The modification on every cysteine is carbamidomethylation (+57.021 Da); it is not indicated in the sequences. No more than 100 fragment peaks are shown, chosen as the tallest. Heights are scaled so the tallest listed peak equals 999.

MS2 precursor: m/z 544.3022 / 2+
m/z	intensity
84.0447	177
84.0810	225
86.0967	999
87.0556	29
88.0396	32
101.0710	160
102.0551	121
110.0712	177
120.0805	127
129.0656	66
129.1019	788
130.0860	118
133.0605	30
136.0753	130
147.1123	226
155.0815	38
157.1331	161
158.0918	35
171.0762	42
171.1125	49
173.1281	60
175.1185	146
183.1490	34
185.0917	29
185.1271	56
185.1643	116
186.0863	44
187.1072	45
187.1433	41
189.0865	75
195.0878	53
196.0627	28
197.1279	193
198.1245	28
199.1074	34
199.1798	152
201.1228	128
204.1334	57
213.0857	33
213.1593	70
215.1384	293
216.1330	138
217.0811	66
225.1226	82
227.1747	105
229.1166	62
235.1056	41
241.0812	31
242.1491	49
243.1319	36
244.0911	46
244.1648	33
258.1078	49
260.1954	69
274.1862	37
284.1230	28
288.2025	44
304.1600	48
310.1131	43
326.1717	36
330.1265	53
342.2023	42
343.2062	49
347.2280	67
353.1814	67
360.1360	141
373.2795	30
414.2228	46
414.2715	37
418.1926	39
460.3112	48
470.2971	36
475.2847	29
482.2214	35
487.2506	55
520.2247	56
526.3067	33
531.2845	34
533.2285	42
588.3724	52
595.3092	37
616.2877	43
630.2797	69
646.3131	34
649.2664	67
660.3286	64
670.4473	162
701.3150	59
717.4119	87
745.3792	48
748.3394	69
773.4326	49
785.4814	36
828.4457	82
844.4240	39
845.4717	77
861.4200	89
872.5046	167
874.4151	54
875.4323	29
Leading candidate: EIQELQSIK - 99%
Modified residues: none | Matched intensity: 43% | Cleavages seen: 7 of 8 | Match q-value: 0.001 | Protein match: Protein bassoon isoform X1 (bsna, A0AC58GCG4) | Location: 2516-2524 | Species: Danio rerio | Neutral mass: 1086.590 Da | Residues whose order the peaks leave open: E1-I2
Ions assigned: 84.0447 [Imm-E-H2O]; 84.0810 [Imm-K-NH3]; 86.0967 [Imm-L/I]; 101.0710 [Imm-Q]; 102.0551 [a1]; 129.1019 [y1-H2O]; 130.0860 [y1-NH3]; 147.1123 [y1]; 215.1384 [a2]; 225.1226 [b2-H2O]; 243.1319 [b2]; 260.1954 [y2]; 347.2280 [y3]; 353.1814 [b3-H2O]; 475.2847 [y4]; 482.2214 [b4-H2O]; 588.3724 [y5]; 595.3092 [b5-H2O]; 717.4119 [y6]; 828.4457 [y7-NH3]; 845.4717 [y7]
Looks chimeric with: SKSDPISLLK (2+, m/z 544.32): 216.1330 [b2]; 373.2795 [y3]; 418.1926 [b4]; 460.3112 [y4]; 670.4473 [y6]; 872.5046 [y8]

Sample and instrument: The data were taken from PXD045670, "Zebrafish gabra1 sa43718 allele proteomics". The sample was obtained from Danio rerio. Recorded for this sample: material: whole brain homogenate. Digestion: trypsin. Note that the instrument was Q Exactive.